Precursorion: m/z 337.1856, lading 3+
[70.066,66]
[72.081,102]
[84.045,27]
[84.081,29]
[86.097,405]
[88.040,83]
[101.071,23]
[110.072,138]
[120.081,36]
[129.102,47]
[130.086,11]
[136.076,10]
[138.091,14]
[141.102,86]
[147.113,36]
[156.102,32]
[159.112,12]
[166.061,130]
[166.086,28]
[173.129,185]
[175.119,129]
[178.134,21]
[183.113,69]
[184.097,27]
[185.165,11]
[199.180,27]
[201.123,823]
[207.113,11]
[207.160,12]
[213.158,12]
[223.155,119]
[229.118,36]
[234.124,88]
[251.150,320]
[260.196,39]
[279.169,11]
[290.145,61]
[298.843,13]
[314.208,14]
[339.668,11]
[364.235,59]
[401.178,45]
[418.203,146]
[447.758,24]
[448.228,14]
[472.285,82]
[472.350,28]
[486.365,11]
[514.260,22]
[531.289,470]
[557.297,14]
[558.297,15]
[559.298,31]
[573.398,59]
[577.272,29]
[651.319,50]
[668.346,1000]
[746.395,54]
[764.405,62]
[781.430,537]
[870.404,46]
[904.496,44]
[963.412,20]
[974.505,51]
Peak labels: 175.119 (y1), 290.145 (y2), 418.203 (y3), 531.289 (y4), 668.346 (y5), 781.430 (y6), 447.758 (y7^2+), 298.843 (y7^3+), 229.118 (b2), 401.178 (y3-NH3), 514.260 (y4-NH3), 651.319 (y5-NH3), 764.405 (y6-NH3), 88.040 (a1), 201.123 (a2), 314.208 (a3), 223.155 (LH-CO internal), 251.150 (LH internal), 364.235 (LLH internal), 84.045 (Imm-Q-NH3), 86.097 (Imm-L/I), 101.071 (Imm-Q), 110.072 (Imm-H)
Putative peptide: DLLHLQDR
Chance of being right: 99%
Modifications: none; Elemental formula: C43H72N14O14; Error: -0.3 ppm; Matched intensity: 73%; Bonds covered: 7 of 7; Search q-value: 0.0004; Measured neutral mass: 1008.535 Da; Residues the ladder does not order: none

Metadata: Species: Arabidopsis thaliana. Sample details: strain: Col-0; material: root; treatment: biotin 150 µM, 1 h; extract: streptavidin pull-down of biotinylated proteins. Protease for the digest: trypsin. Acquisition instrument: Q Exactive HF. Where isotope peaks gave a fragment's charge, it was converted to its singly charged m/z.